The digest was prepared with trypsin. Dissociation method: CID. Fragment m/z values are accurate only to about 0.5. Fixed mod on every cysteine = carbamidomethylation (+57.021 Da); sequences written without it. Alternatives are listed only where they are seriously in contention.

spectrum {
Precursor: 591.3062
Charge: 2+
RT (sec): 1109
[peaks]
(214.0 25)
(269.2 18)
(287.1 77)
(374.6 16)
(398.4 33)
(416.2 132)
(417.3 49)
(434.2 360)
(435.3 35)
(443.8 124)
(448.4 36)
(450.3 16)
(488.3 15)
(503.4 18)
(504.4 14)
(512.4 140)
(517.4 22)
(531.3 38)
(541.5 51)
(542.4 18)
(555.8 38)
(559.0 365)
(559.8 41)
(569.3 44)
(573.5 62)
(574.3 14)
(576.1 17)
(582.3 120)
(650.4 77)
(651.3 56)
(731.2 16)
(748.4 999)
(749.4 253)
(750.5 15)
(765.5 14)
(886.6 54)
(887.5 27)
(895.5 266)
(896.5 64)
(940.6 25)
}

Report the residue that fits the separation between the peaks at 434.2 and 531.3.
A residue mass of 97.1, that of proline (P), matches the observed gap of 97.1.

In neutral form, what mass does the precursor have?
Evaluating 2 × (m/z − 1.00728) gives 1180.598 Da.

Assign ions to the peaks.
748.4 = y7, 895.5 = y8 +F, 448.4 = y8++, 512.4 = y9++ +K, 555.8 = y10++ +S, 287.1 = b3 +ASK, 434.2 = b4 +F, 531.3 = b5 +P, 765.5 = b7 +YA, 214.0 = y2-H2O, 269.2 = b3-H2O, 416.2 = b4-H2O, 582.3 = parent-H2O++, 435.3 = b4 isotope, 749.4 = y7 isotope, 896.5 = y8 isotope

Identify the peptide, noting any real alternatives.
ASKFPYAANGR
Conf.: near certain, 99%

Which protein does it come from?
Dihydrolipoyl dehydrogenase (pdhD, P0A0E8), residues 377 to 387; number of other genes with the same peptide: 3.

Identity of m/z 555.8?
m/z 555.8, ion y10++, the last 10 residues (SKFPYAANGR), charge 2+.

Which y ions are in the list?
y7, y8, y9 and y10.

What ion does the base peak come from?
The ion y7 gives the peak at m/z 748.4; it corresponds to the last 7 residues (PYAANGR), charge 1+.